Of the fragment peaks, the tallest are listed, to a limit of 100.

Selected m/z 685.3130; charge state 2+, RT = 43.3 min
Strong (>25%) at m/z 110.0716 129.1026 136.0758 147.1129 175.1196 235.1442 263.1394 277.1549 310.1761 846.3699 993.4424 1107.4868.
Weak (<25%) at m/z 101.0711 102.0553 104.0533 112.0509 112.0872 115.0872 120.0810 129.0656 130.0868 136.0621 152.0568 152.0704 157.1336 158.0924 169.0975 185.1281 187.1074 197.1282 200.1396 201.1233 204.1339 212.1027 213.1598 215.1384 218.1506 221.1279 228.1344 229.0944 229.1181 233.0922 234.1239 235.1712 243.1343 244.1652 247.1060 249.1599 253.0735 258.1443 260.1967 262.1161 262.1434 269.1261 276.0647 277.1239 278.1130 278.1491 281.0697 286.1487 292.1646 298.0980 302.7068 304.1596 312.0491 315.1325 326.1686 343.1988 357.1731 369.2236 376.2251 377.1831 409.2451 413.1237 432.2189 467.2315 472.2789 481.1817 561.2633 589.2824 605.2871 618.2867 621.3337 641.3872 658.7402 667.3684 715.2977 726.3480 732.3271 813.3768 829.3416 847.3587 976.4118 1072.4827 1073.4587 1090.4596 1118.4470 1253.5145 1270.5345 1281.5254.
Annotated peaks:
ion	m/z
y_1	175.1196
y_2	304.1596
y_3	432.2189
y_4	561.2633
y_5	618.2867
y_6	732.3271
y_7	846.3699
y_8	993.4424
y_9	1107.4868
y_10	1270.5345
b_2	263.1394
b_3	377.1831
y_1-NH3	158.0924
y_2-H2O	286.1487
y_6-NH3	715.2977
y_7-NH3	829.3416
y_8-NH3	976.4118
y_9-NH3	1090.4596
y_10-NH3	1253.5145
a_2	235.1442
int(NN)	229.0944
int(YN)	278.1130
int(GEQ)	315.1325
Q immonium	101.0711
E immonium	102.0553
R-NH3 immonium	112.0872
F immonium	120.0810
Y immonium	136.0758
Peptide matches:
1. VYNFNNGEQER, 0.99
Error: +4.1 ppm
Matched intensity: 45%
Bond coverage: 10 of 10
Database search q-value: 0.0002
Stretches of unproven order: none

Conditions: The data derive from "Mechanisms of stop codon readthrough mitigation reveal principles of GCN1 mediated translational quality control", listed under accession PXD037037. The study covers Caenorhabditis elegans and Homo sapiens. Digestion enzyme: trypsin. Precursors were fragmented using HCD; instrument: Q Exactive HF.